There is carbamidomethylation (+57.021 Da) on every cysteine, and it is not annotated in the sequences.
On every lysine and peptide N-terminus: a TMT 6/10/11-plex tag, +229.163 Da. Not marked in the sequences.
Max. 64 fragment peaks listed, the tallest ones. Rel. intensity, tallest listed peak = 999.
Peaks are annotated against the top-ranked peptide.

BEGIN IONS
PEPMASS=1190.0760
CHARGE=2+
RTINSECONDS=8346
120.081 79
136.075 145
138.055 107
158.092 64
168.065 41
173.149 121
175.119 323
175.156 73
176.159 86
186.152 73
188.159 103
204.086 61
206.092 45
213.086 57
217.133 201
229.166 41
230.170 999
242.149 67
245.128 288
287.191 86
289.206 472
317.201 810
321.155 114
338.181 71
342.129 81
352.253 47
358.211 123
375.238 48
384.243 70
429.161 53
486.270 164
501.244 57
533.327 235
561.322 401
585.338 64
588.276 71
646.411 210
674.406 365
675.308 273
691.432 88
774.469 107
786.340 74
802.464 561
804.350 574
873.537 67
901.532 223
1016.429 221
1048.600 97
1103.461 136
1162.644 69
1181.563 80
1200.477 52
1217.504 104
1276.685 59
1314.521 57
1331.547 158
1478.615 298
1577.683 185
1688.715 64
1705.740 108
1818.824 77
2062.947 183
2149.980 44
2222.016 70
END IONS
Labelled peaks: {"175.119": "y1", "338.181": "y2", "501.244": "y3", "588.276": "y4", "675.308": "y5", "804.350": "y6", "1016.429": "y8", "1103.461": "y9", "1217.504": "y10", "1331.547": "y11", "1478.615": "y12", "1577.683": "y13", "1705.740": "y14", "1818.824": "y15", "2062.947": "y17", "317.201": "b1", "561.322": "b3", "674.406": "b4", "802.464": "b5", "901.532": "b6", "1048.600": "b7", "1162.644": "b8", "1276.685": "b9", "158.092": "y1-NH3", "321.155": "y2-NH3", "786.340": "y6-H2O", "1200.477": "y10-NH3", "1314.521": "y11-NH3", "1688.715": "y14-NH3", "289.206": "a1", "533.327": "a3", "646.411": "a4", "774.469": "a5", "873.537": "a6", "1181.563": "p-NH3²⁺", "213.086": "internal PD", "217.133": "internal PF-CO", "242.149": "internal LQ", "245.128": "internal PF", "342.129": "internal PDE", "358.211": "internal PFL", "429.161": "internal SPDE", "486.270": "internal PFLQ", "585.338": "internal PFLQV", "120.081": "immonium F", "136.075": "immonium Y", "230.170": "cleaved tag"}
Putative peptide: SPFLQVFNNSPDESSYYR - 99%
Mods: only the fixed ones
Elemental formula: C105[13C]4H156N25[15N]O34
Calculated mass: 2378.1382 Da
Mass error: -0.3 ppm
Intensity explained: 89%
Bond coverage: 15 of 17
Precursor neutral mass: 2378.137 Da
Residues whose order the peaks leave open: P2-F3, P11-D12

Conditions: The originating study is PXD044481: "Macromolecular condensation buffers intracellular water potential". Biological source: Mus musculus. Experimental condition: material: primary lung fibroblasts; tmt channels: control, hypoosmotic, hyperosmotic, low temperature, high temperature (duplicates) mixed in one run. Protease: trypsin. For these measurements the instrument was Q Exactive and fragmentation was done by HCD.